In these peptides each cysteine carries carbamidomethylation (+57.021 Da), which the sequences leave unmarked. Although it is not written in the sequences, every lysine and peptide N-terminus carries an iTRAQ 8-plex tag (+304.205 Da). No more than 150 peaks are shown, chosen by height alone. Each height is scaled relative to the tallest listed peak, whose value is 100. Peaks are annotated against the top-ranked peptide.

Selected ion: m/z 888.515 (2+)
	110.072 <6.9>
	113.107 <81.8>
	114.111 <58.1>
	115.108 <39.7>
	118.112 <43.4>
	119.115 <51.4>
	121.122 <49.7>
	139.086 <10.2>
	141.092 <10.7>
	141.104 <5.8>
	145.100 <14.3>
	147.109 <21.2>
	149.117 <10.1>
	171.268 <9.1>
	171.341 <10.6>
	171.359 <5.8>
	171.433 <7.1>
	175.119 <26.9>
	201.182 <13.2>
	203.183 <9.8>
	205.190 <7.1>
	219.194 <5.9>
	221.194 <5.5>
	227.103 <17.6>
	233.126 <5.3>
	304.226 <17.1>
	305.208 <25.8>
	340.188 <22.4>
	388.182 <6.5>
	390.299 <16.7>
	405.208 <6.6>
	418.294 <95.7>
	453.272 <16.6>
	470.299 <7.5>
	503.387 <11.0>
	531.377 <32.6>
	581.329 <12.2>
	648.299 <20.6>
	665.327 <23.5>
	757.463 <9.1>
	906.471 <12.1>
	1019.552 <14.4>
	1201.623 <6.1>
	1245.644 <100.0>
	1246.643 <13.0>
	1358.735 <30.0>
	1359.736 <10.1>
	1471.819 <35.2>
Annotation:
  175.119 y(1) +R
  405.208 y(3) +TE
  665.327 y(5) +PY
  906.471 y(7) +LQ
  1019.552 y(8) +L
  1245.644 y(10) +PE
  1358.735 y(11) +L
  418.294 b(1) +L
  531.377 b(2) +L
  757.463 b(4) +PE
  388.182 y(3)-NH3
  648.299 y(5)-NH3
  390.299 a(1)
  503.387 a(2)
  227.103 int PE
  340.188 int LPE
  453.272 int LPEL
  581.329 int PELLQ
  113.107 reporter ion
  114.111 reporter ion
  115.108 reporter ion
  118.112 reporter ion
  119.115 reporter ion
  121.122 reporter ion
  1246.643 y(10) M+1
  1359.736 y(11) M+1
Putative peptide: LLPELLQPYTER (near certain, 99%)
Mods: only the fixed ones; Monoisotopic mass: 1775.0136 Da; Intensity explained: 77%; Cleavages seen: 7 of 11; Measured neutral mass: 1775.015 Da; Stretches of unproven order: P3-E4, L6-Q7, P8-Y9, T10-E11

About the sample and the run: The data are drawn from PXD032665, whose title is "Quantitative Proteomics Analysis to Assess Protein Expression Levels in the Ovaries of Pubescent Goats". The biological material was derived from Capra hircus. Sample details: strain: Anhui white goat; material: ovary; itraq mix: prepubertal and pubertal ovaries. Protease for the digest: trypsin. Instrument: Q Exactive HF.